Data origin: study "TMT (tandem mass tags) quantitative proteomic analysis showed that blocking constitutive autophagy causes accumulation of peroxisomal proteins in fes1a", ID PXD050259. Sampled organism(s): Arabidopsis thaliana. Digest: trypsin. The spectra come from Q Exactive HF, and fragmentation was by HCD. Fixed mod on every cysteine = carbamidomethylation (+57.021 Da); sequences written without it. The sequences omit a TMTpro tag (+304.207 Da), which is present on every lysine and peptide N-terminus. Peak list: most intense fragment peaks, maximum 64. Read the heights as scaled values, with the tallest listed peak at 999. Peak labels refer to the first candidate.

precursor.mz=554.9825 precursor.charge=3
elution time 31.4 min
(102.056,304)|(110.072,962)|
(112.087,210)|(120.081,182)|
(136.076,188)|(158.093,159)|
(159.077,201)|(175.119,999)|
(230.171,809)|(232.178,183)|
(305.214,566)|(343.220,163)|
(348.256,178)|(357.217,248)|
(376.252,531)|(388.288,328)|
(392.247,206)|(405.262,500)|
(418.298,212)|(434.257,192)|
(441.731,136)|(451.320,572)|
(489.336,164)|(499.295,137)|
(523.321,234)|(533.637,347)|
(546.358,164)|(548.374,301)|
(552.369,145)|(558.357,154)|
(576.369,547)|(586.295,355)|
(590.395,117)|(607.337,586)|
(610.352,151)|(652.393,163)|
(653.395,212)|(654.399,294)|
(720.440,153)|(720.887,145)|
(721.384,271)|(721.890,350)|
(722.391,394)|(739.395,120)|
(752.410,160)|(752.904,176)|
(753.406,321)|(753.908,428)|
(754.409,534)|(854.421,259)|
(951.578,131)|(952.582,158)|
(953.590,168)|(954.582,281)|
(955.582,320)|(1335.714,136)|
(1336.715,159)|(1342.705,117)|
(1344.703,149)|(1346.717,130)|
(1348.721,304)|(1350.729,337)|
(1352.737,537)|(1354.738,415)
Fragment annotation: 102.056 -> E immonium | 112.087 -> R-NH3 immonium | 120.081 -> F immonium | 158.093 -> y1-NH3 | 175.119 -> y1 | 305.214 -> intact tag | 348.256 -> a1 | 376.252 -> b1 | 405.262 -> y4++ | 523.321 -> b2 | 590.395 -> y2-NH3 | 610.352 -> b3 | 721.384 -> b4-H2O | 739.395 -> b4 | 854.421 -> b5
Best hit: AFSEDTTKR (prob. 99%)
Elemental formula: C60[13C]14H121N15[15N]4O23
Precursor error: +1.4 ppm
Matched intensity: 25%
Order not fixed by the main ion series: T6-K8